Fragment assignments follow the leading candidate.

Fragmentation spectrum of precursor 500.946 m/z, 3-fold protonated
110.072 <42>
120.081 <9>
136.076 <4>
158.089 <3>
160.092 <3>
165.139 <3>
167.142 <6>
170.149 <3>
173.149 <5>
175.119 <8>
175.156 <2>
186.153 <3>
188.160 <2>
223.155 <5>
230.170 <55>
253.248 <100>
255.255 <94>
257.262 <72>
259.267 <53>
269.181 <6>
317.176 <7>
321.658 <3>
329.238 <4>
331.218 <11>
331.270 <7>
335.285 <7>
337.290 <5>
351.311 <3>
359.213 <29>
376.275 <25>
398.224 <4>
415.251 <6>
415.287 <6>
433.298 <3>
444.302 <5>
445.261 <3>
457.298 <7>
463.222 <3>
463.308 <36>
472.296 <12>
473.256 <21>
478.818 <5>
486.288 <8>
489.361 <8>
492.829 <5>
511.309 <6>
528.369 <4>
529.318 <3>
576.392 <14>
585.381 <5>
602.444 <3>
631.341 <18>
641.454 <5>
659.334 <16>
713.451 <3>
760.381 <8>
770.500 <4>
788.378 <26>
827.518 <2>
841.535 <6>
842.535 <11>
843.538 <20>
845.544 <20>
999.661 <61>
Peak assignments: {"376.28": "y1", "463.31": "y2", "576.39": "y3", "713.45": "y4", "359.21": "b1", "473.26": "b2", "659.33": "b3", "788.38": "b4", "463.22": "b5^2", "223.16": "y2-H2O^2", "331.22": "a1", "445.26": "a2", "631.34": "a3", "760.38": "a4", "110.07": "imm(H)", "230.17": "cleaved tag"}
Top hit: (tmt)-ENWEHISK(tmt) - 99%
PTMs: a TMT 6/10/11-plex tag on the N-terminus and a TMT 6/10/11-plex tag on K8
Molecular formula: C62[13C]8H107N15[15N]2O19
Neutral mass: 1499.816 Da
Order not shown by the fragments: none

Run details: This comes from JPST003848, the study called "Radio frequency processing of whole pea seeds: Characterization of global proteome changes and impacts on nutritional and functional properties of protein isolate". Sample organism: Lathyrus oleraceus subsp. oleraceus. Experimental condition: material: seed protein isolate. The proteins had been digested by trypsin. Measured on Q Exactive.